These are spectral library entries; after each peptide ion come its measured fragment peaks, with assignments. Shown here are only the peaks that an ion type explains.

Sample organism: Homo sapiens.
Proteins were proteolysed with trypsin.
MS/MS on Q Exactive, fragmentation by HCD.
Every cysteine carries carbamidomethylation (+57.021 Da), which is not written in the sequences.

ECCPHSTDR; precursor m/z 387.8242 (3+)
712.346 | 98 [y6],
615.290 | 158 [y5],
478.233 | 336 [y4],
436.689 | 144 [y7^2],
428.187 | 139 [y7-NH3^2],
356.676 | 402 [y6^2],
347.672 | 86 [y6-H2O^2],
308.151 | 554 [y5^2],
299.144 | 117 [y5-H2O^2],
175.121 | 999 [y1],
133.045 | 287 [immonium C(cam)],
112.089 | 88 [immonium R-NH3],
110.072 | 227 [immonium H],
102.056 | 301 [a1],
84.046 | 460 [immonium E-H2O]
Confidence: 0.99